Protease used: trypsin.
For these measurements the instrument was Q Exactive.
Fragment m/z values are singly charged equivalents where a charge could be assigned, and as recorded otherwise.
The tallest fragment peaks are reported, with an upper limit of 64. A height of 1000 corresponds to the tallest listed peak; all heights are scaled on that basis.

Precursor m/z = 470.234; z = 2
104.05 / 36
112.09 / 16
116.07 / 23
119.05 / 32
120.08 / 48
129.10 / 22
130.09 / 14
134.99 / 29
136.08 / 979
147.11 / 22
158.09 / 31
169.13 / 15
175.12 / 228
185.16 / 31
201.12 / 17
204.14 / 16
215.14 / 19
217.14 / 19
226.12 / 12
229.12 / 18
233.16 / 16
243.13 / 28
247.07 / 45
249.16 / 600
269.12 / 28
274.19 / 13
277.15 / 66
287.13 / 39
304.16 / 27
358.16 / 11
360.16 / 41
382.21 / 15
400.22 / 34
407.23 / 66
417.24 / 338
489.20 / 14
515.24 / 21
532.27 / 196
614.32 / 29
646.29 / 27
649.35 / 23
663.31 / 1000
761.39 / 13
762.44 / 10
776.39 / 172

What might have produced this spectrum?
YIMDLER
ID confidence: 99%

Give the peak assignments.
M immonium (104.05); R-17 immonium (112.09); Y immonium (136.08); y1-17 (158.09); y1 (175.12); internal DL-28 (201.12); internal LE-28 (215.14); internal DL (229.12); internal LE (243.13); internal MD (247.07); a2 (249.16); b2 (277.15); y2-17 (287.13); y2 (304.16); internal DLE (358.16); internal IMD (360.16); y3-17 (400.22); y3 (417.24); internal MDLE (489.20); y4-17 (515.24); y4 (532.27); y5-17 (646.29); y5 (663.31); y6 (776.39)

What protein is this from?
Tyrosine-protein kinase JAK3 (JAK3, P52333), residues 238 to 244.

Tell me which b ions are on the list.
b2.

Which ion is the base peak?
Identity of m/z 663.31: y5 - the last 5 residues (MDLER), charge 1+.